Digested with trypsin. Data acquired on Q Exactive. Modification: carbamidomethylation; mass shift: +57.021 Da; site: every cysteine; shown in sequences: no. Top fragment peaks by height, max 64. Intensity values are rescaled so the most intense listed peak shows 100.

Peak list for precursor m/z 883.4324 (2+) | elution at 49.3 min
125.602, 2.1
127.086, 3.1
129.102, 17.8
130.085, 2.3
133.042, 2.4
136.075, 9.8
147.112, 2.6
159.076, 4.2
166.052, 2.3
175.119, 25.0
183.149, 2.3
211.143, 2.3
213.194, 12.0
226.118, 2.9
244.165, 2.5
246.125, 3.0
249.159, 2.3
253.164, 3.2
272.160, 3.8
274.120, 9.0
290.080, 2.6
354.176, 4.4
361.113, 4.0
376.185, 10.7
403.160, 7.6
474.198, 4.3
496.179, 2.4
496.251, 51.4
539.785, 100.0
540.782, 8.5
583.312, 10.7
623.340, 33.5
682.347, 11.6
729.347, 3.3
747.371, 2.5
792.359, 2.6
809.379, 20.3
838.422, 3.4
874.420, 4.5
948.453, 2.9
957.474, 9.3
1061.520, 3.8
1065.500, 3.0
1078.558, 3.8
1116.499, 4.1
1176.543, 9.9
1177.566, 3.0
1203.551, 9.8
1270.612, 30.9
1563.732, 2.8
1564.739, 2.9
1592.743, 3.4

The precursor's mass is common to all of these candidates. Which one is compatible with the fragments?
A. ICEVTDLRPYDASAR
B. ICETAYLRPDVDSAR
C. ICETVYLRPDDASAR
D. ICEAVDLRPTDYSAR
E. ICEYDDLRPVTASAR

Candidate D.

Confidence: 99%
Peaks accounted for:
y_9^2: 539.785
y_4: 496.251
b_11: 1270.612
y_1: 175.119
y_7: 809.379
y_12^2: 682.347
y_10-NH3: 1176.543
Imm-Y: 136.075
b_8: 957.474
b_2: 274.120
b_3: 403.160
precursor-H2O^2: 874.420
b_4: 474.198
internal-SA: 159.076
internal-CEA: 361.113
y_9: 1078.558
y_9-NH3: 1061.520
a_2: 246.125
y_8-NH3: 948.453
y_7-NH3: 792.359
internal-CE: 290.080
Imm-C(cam): 133.042